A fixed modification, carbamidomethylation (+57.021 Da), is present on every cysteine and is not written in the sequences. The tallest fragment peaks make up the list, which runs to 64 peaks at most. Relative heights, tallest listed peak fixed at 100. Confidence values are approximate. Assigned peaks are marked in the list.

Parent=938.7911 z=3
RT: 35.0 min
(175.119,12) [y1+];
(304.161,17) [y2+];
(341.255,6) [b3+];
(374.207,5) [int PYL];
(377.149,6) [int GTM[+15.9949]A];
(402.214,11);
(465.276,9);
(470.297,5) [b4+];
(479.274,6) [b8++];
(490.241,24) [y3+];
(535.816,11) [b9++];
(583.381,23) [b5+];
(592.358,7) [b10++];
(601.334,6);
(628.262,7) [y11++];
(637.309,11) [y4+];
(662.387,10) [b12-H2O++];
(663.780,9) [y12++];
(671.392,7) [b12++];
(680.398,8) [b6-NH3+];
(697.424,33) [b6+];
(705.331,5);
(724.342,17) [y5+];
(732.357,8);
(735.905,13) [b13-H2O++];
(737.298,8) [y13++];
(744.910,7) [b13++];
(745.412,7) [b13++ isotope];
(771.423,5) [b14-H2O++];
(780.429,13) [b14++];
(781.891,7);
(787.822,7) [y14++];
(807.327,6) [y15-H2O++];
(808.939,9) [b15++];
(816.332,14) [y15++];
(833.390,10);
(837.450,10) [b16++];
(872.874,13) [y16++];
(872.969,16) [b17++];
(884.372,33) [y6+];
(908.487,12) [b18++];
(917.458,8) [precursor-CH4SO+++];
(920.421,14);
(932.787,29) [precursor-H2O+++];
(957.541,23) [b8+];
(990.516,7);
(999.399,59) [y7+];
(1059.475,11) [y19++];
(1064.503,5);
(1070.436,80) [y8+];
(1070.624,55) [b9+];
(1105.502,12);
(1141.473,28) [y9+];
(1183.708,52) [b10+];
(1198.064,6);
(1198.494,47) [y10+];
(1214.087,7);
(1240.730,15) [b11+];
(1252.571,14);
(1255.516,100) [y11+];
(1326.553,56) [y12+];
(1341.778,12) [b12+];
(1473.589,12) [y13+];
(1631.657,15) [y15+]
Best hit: KVIEINPYLLGTM[+15.9949]AGGAADCSFWER (99%)
PTMs: oxidation on M13
Chemical formula: C125H192N32O38S2
Calculated monoisotopic mass: 2813.3517 Da
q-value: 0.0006
Source protein: Proteasome subunit beta type-5 (PSMB5, P28074)
Organism: Homo sapiens
Observed mass: 2813.351 Da
Order not shown by the fragments: K1-I3, P7-Y8

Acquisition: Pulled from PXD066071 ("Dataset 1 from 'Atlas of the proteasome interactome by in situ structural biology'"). The sample under study is from Homo sapiens. Sample details: treatment: in situ SDA crosslinking with UV; fraction: SEC fraction 6. The protein sample was treated with trypsin for digestion. Mass spectrometer: Orbitrap Eclipse.